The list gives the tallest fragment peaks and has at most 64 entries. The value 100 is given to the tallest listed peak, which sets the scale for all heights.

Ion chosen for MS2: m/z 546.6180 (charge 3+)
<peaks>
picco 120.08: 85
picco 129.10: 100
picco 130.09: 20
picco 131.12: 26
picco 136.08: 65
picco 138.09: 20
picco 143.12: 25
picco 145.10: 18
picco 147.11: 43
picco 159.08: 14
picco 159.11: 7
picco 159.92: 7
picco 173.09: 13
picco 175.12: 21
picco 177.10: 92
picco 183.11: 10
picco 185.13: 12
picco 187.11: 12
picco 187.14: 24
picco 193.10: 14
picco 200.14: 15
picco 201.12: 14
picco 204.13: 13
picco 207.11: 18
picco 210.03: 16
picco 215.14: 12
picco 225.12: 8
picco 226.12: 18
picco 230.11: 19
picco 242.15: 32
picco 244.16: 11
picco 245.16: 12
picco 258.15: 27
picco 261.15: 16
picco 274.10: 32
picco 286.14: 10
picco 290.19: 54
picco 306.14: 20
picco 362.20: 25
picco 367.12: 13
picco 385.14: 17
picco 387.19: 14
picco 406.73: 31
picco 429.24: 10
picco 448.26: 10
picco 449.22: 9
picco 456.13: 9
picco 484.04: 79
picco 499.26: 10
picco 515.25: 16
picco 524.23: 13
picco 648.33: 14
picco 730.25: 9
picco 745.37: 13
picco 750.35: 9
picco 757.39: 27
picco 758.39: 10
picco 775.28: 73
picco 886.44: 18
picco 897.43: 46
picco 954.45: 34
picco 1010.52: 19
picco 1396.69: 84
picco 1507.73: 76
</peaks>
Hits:
* IQTD[Carbamidomethyl]LISEKDYQK (confidence 0.90)
PTMs: carbamidomethylation on D4
Chemical formula: C71H116N18O26
Precursor mass error: +0.8 ppm
Share of listed intensity explained: 36%
Protein match: Predicted Zn-dependent peptidase (SAMN05444388_101390, A0A1M6R2U3)
Residues: 346-358
Measured neutral mass: 1636.832 Da
Order not shown by the fragments: I1-Q2, S7-Y11
Peak labels: 129.10 y1-H2O | 130.09 y1-NH3 | 136.08 Imm-Y | 138.09 y2 2+ | 147.11 y1 | 225.12 b2-NH3 | 242.15 b2 | 258.15 y2-NH3 | 387.19 int TD[Carbamidomethyl]L | 449.22 y7 2+ | 515.25 b4 | 648.33 y10 2+ | 897.43 y7 | 1010.52 y8 | 1396.69 y11 | 1507.73 y12-NH3

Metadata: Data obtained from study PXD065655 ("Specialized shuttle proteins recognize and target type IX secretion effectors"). The sample under study is from Flavobacterium johnsoniae. Conditions of this sample: strain: CJ1827 (streptomycin-resistant derivative of ATCC 17061); material: cell lysate; medium: Casitone Yeast Extract (CYE); extract: anti-GFP co-immunoprecipitation after DSSO cross-linking. Proteolysis: trypsin. Acquired on Q Exactive Plus. These are deconvoluted peaks, so an ion of higher charge, the precursor included, can appear at its 1+ m/z.